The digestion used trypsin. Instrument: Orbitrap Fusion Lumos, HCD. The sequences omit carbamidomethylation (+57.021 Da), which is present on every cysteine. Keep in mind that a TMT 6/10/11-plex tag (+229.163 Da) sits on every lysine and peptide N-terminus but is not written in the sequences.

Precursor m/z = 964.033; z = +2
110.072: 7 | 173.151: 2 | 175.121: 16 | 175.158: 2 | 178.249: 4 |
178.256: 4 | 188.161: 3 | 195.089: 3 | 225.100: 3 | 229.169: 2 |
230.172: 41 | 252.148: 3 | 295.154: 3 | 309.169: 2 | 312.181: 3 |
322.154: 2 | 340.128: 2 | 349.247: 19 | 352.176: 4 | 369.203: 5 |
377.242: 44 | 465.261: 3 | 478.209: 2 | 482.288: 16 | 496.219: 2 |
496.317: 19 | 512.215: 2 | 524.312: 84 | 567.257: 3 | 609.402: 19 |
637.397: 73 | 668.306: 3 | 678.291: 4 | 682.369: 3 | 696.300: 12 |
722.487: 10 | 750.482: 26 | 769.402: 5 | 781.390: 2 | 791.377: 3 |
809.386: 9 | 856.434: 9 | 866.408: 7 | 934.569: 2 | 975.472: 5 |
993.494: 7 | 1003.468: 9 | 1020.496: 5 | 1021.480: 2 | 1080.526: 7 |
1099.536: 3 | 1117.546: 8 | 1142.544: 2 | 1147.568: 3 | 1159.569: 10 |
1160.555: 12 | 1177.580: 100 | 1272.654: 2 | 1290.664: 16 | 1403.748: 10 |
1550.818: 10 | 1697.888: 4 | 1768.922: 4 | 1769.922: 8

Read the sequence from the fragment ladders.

Precursor at m/z 964.033 and 2+, hence neutral mass 1926.051 Da.

y series | from C-terminus | start H2O + H+ (19.018):
y1 175.121: +156.103 = R
y2 312.181: +137.060 = H
y3 369.203: +57.022 = G
y4 482.288: +113.085 = L/I
y6 682.369: +200.081 = a gap (could be A + E, in either order)
y7 769.402: +87.033 = S
y8 856.434: +87.032 = S
y9 993.494: +137.060 = H
y10 1080.526: +87.032 = S
y11 1177.580: +97.054 = P
y12 1290.664: +113.084 = L/I
y13 1403.748: +113.084 = L/I
y14 1550.818: +147.070 = F
From the last y ion to the whole peptide (MH+): 376.24 = F with the terminal +229.16

In the b series, reading runs from the N-terminus and begins at a proton (1.007):
b1 377.242: +376.235 = F with the terminal +229.16
b2 524.312: +147.070 = F
b3 637.397: +113.085 = L/I
b4 750.482: +113.085 = L/I
b6 934.569: +184.087 = a gap (could be P + S, in either order)

These singly charged ions give only part of the sequence: FFLLPSHSS{200.081}LGHR. L stands for leucine or isoleucine, which have the same mass.

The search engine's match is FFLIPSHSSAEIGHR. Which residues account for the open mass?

200.081: AE, 200.080 by calculation
Total: 1926.031 Da calculated, 1926.051 Da from the precursor.

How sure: 0.99
Peaks accounted for: 175.121 y1 | 312.181 y2 | 369.203 y3 | 482.288 y4 | 682.369 y6 | 769.402 y7 | 856.434 y8 | 993.494 y9 | 1080.526 y10 | 1177.580 y11 | 1290.664 y12 | 1403.748 y13 | 1550.818 y14 | 377.242 b1 | 524.312 b2 | 637.397 b3 | 750.482 b4 | 934.569 b6 | 295.154 y2-NH3 | 352.176 y3-NH3 | 465.261 y4-NH3 | 1159.569 y11-H2O | 1160.555 y11-NH3 | 1272.654 y12-H2O | 349.247 a1 | 496.317 a2 | 609.402 a3 | 722.487 a4 | 195.089 int(GH) | 225.100 int(SH) | 322.154 int(PSH) | 496.219 int(PSHSS) | 567.257 int(PSHSSA) | 110.072 H immonium | 230.172 tag ion